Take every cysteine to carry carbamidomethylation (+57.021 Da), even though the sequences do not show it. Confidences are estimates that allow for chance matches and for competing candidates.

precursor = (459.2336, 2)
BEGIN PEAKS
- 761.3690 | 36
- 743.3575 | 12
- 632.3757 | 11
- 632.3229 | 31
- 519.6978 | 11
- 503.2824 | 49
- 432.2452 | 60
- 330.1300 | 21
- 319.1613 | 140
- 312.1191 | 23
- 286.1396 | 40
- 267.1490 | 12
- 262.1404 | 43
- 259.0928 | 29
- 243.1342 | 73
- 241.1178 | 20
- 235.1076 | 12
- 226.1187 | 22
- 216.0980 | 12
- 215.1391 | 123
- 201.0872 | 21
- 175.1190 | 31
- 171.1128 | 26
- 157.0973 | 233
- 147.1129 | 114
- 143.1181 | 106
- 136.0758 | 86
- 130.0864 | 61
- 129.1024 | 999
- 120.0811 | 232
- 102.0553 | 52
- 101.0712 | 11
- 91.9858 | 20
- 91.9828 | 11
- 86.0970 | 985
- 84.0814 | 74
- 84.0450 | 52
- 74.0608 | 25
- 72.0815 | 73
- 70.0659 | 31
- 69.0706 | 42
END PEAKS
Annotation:
y1	147.1129
y2	262.1404
y3	319.1613
y4	432.2452
y5	503.2824
y6	632.3229
y7	761.3690
b1	157.0973
b2	286.1396
y1-NH3	130.0864
y7-H2O	743.3575
a1	129.1024
int(LG-CO)	143.1181
int(LG)	171.1128
int(EA)	201.0872
int(EE)	259.0928
int(EEA-H2O)	312.1191
int(EEA)	330.1300
Imm-E-H2O	84.0450
Imm-K-NH3	84.0814
Imm-L/I	86.0970
Imm-E	102.0553
ID: (+43.01)-IEEALGDK (90%)
Modified residues: carbamylation on the N-terminus
Molecular formula: C38H64N10O16
Theoretical neutral mass: 916.4502 Da
Precursor error: +2.7 ppm
Matched intensity: 79%
Bonds covered: 7 of 7
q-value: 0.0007
Observed mass: 916.453 Da

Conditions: Proteins were subjected to digestion with trypsin. The measurements used Q Exactive as the mass spectrometer and HCD for fragmentation.